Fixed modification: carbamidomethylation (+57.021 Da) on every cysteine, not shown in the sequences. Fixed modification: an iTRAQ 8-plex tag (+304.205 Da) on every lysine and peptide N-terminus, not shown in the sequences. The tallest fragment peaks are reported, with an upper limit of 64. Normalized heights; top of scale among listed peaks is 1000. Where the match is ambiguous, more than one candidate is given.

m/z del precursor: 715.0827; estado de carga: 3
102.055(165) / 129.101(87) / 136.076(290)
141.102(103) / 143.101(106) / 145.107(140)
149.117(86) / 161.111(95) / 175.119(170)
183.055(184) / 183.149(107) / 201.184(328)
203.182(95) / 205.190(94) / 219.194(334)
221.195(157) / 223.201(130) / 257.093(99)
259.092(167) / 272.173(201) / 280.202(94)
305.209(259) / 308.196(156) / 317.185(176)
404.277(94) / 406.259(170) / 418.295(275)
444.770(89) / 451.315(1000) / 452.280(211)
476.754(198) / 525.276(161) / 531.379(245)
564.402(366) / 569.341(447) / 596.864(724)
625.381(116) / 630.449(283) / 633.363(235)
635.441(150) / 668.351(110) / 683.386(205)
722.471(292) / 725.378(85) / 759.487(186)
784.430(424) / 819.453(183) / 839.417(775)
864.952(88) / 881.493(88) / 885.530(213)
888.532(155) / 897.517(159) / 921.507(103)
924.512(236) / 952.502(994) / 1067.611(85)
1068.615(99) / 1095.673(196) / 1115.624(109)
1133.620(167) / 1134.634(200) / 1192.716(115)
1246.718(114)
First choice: LLVEESTGLLTNPSIPR
Est. probability: 99%
Calculated monoisotopic mass: 2142.2203 Da
Bond coverage: 13 of 16
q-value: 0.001
Protein: Eukaryotic translation initiation factor 3 subunit M (PTTT1_LOCUS25310, A0A8J9S7X9)
Position in protein: 147-163
Organism: Phaeodactylum tricornutum
Precursor neutral mass: 2142.226 Da
Order not fixed by the main ion series: S6-T7, P13-I15
Peaks accounted for: 102.055 immonium E, 175.119 y1, 272.173 y2, 418.295 b1, 531.379 b2, 569.341 y5, 630.449 b3, 683.386 y6, 759.487 b4, 784.430 y7, 888.532 b5, 897.517 y8, 1067.611 y10, 1068.615 y10 isotope, 1115.624 b8-H2O, 1133.620 b8, 1246.718 b9

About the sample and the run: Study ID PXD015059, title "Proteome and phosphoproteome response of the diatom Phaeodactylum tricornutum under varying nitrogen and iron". Species sampled: Phaeodactylum tricornutum. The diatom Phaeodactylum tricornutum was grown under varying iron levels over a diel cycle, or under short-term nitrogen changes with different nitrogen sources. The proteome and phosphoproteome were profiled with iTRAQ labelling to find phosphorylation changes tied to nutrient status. Recorded for this sample: material: cells. Digested with trypsin. Spectra were acquired on LTQ Orbitrap Velos.